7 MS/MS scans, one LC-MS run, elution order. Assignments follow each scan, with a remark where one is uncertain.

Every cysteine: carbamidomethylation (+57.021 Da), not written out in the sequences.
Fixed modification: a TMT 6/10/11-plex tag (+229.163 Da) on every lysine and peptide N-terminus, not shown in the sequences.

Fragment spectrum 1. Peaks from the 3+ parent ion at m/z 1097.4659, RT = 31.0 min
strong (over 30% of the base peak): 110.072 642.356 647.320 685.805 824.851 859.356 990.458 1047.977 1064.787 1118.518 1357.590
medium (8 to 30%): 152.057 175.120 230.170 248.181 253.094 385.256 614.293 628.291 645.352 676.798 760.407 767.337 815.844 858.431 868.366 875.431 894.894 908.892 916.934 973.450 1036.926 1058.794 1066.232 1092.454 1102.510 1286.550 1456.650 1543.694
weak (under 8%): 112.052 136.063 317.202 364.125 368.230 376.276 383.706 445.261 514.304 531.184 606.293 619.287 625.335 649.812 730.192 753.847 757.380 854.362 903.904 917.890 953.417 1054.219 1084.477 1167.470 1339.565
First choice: unidentified

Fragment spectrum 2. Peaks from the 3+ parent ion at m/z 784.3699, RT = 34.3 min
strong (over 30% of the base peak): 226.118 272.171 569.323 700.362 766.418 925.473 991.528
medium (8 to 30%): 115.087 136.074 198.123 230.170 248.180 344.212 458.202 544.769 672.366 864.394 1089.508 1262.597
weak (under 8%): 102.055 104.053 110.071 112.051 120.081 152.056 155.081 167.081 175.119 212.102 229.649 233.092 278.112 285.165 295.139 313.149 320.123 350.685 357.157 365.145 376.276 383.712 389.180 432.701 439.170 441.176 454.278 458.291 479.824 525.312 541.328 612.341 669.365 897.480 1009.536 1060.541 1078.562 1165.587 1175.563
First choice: NPQMPQYSSPQPGSALS[+79.9663]PR
Certainty: 0.99
Theoretical neutral mass: 2350.0980 Da | Matched intensity: 84% | Residues the ladder does not order: P2-Q3, P5-Q6, Y7-S8, P10-Q11, P12-L16
Peak assignments: immonium M 104.053; immonium Y 136.074; internal PG 155.081; y1+ 175.119; internal PQ-CO 198.123; internal PQ 226.118; tag ion 230.170; y2+ 272.171; internal SPQ-H2O 295.139; internal SPQ 313.149; b1+ 344.212; internal PQM 357.157; y8-H3PO4++ 383.712; internal PQY 389.180; y8++ 432.701; y3+ 439.170; y4-H3PO4+ 454.278; y5-H3PO4+ 525.312; a3+ 541.328; b3+ 569.323; y6-H3PO4+ 612.341; y7-H3PO4+ 669.365; a4+ 672.366; b4+ 700.362; y8-H3PO4+ 766.418; y8+ 864.394; a6+ 897.480; b6+ 925.473; y10-H3PO4+ 991.528; y11-H3PO4+ 1078.562; y10+ 1089.508; y12-H3PO4+ 1165.587; b8+ 1175.563; b9+ 1262.597

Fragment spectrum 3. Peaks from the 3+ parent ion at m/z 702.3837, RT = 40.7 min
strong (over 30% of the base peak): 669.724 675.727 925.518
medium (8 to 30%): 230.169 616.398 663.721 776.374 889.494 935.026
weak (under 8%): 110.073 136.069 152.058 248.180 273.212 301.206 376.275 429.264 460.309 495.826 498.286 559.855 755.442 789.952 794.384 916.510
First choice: AQS[+79.9663]YDIQAWKK
Certainty: 0.99
Theoretical neutral mass: 2104.1327 Da | Matched intensity: 58% | Residues the ladder does not order: Y4-D5, W9-K10
Peak assignments: tag ion 230.169; a1+ 273.212; b1+ 301.206; y1+ 376.275; b2+ 429.264; y3++ 460.309; y4++ 495.826; b3-H3PO4+ 498.286; y5++ 559.855; y6++ 616.398; p-H3PO4+++ 669.724; y8++ 755.442; b5-H3PO4+ 776.374; y9-H3PO4++ 789.952

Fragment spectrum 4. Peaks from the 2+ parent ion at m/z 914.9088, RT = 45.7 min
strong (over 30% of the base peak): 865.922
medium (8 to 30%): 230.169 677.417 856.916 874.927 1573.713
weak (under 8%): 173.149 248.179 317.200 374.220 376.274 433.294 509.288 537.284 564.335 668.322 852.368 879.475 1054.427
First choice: SGYMS[+79.9663]DSDLMGK
Certainty: 0.90
Theoretical neutral mass: 1827.8190 Da | Matched intensity: 79% | Residues the ladder does not order: S5-D6, S7-D8
Peak assignments: tag ion 230.169; b1+ 317.200; b2+ 374.220; y1+ 376.274; y2+ 433.294; a3+ 509.288; b3+ 537.284; y3+ 564.335; b4+ 668.322; y4+ 677.417; b6-H3PO4+ 852.368; p-H3PO4++ 865.922; y6+ 879.475; b8-H3PO4+ 1054.427

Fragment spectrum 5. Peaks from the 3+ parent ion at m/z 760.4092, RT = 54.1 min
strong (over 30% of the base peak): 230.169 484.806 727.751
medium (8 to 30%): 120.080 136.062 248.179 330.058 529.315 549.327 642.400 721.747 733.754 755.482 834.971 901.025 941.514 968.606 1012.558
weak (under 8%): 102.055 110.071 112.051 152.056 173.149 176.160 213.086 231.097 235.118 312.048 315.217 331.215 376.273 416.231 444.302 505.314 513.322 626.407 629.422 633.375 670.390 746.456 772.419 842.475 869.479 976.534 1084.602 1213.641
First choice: TLS[+79.9663]ISELEEPLEPKR
Certainty: 0.85
Theoretical neutral mass: 2278.2227 Da | Matched intensity: 50% | Residues the ladder does not order: I4-E6, L7-E8, P10-E12, P13-R15
Peak assignments: immonium E 102.055; tag ion 230.169; y3++ 315.217; b1+ 331.215; b2+ 444.302; y6++ 484.806; b3-H3PO4+ 513.322; y7++ 549.327; b4-H3PO4+ 626.407; y3+ 629.422; y9++ 670.390; p-H3PO4+++ 727.751; y12++ 834.971; b6-H3PO4+ 842.475; y13-H3PO4++ 869.479; y6+ 968.606; b8-H3PO4+ 1084.602; b9-H3PO4+ 1213.641

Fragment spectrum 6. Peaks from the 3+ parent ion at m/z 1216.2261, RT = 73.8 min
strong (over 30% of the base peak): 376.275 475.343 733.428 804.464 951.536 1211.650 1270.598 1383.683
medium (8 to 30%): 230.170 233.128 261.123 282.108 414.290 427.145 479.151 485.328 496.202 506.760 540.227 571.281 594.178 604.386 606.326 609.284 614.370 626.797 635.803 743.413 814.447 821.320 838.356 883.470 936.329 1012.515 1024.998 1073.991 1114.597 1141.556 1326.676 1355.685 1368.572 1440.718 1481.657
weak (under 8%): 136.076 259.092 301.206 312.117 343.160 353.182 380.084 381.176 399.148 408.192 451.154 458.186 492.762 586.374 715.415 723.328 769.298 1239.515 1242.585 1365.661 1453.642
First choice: no peptide assigned

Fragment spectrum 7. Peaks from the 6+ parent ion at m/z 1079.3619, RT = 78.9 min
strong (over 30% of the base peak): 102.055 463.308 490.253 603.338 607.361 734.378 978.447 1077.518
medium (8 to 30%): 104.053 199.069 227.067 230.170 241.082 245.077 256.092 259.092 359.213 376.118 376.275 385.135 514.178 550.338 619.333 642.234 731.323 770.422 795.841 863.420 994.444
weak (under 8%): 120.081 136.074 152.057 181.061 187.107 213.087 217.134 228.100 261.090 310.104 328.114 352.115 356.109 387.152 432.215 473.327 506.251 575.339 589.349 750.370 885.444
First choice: no peptide assigned

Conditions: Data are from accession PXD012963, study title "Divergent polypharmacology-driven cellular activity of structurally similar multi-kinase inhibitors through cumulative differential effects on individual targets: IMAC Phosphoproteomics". Sample species: Homo sapiens. Experimental condition: strain: NCI-H1155; material: cells; health: lung cancer cell line; dose: 1 µM; time: 3 h; extract: IMAC phosphopeptide enrichment; tmt channels: DMSO vehicle, foretinib, cabozantinib (duplicates each). Digestion protease: trypsin. These spectra were measured on Q Exactive.